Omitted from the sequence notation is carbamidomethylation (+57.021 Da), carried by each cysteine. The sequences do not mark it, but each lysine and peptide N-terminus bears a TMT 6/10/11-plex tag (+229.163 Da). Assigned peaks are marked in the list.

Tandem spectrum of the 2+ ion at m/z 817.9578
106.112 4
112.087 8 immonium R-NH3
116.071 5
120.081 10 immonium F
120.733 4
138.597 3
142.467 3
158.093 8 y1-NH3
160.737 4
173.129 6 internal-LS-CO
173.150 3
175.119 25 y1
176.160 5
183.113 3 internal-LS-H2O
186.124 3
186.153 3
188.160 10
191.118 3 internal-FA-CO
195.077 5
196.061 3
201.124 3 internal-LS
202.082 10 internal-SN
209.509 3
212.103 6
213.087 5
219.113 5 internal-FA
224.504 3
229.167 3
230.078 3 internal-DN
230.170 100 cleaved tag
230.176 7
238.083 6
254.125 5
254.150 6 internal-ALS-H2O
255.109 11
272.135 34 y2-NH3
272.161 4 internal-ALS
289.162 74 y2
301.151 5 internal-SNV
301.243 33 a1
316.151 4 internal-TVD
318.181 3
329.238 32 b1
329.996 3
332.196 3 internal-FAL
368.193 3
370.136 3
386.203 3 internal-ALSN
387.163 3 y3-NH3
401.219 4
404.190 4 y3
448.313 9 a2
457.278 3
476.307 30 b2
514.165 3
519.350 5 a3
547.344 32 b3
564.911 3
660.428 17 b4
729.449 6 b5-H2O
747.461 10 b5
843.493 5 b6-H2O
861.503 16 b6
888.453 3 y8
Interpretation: VFALSNVATVDNR
Conf.: 99%
Explained intensity: 81% | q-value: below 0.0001 | Protein: RNA helicase aquarius (salsa, Q7KSN8) | Position in protein: 363-375 | Residues the ladder does not order: V7-V10

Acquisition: The sample material stems from Drosophila melanogaster. Experimental condition: material: whole embryos; time: 3-5 h after egg laying (post-MZT); extract: iPOND streptavidin pull-down of EdU-labelled nascent chromatin; multiplexed conditions: EdU pulse and thymidine chase replicates. Peptides were produced with trypsin as the protease. Dissociation method: HCD.